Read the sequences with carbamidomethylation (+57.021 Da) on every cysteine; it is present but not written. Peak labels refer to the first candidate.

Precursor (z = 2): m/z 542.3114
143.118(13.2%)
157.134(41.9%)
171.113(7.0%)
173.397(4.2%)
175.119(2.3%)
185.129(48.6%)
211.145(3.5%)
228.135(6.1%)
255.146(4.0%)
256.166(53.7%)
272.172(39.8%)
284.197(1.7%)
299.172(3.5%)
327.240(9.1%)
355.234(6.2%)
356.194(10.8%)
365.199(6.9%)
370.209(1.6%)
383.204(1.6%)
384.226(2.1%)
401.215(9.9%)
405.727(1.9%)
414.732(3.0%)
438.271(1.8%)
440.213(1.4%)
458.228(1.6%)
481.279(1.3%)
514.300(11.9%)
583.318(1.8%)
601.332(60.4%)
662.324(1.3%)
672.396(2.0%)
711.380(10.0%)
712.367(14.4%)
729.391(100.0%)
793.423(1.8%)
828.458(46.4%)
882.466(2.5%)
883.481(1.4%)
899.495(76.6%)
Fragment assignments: 175.119 y1 +R; 272.172 y2 +P; 401.215 y3 +E; 514.300 y4 +L; 601.332 y5 +S; 729.391 y6 +Q; 365.199 y6^2+; 828.458 y7 +V; 414.732 y7^2+; 899.495 y8 +A; 185.129 b2 +AL; 256.166 b3 +A; 355.234 b4 +V; 255.146 y2-NH3; 383.204 y3-H2O; 583.318 y5-H2O; 711.380 y6-H2O; 712.367 y6-NH3; 356.194 y6-H2O^2+; 405.727 y7-H2O^2+; 882.466 y8-NH3; 157.134 a2; 327.240 a4; 143.118 internal AV-CO; 171.113 internal AV; 228.135 internal VQ; 284.197 internal LAV; 299.172 internal AVQ; 458.228 internal QSLE
Best hit: ALAVQSLEPR
Confidence: 99%
Lower-ranked matches: n/a
Error: -0.1 ppm
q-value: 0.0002
Organism: Ferrimicrobium acidiphilum
Precursor neutral mass: 1082.608 Da

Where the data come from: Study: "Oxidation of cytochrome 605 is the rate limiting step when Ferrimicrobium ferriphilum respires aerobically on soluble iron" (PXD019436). organism=Ferrimicrobium acidiphilum DSM 19497. Sample conditions: run type: fraction series; strain: DSM 19497; material: cells; fraction: basic reverse phase fraction 07. The digesting enzyme was trypsin. The spectra come from Orbitrap Fusion, and fragmentation was by HCD.